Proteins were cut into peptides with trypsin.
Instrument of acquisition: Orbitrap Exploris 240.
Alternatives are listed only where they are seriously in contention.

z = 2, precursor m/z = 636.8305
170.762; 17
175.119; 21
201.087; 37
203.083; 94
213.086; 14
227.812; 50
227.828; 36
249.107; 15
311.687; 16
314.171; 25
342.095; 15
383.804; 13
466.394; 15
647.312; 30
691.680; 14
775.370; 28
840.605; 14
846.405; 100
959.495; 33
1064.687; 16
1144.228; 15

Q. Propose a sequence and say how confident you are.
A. EALIAQGVNSDR
P(correct): 0.99
Other candidates: none close

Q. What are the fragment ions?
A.
175.119: y1
647.312: y6
775.370: y7
846.405: y8
959.495: y9
201.087: b2
314.171: b3

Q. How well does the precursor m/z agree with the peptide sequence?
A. From the calculated m/z, 636.8308, an error of -0.4 ppm follows.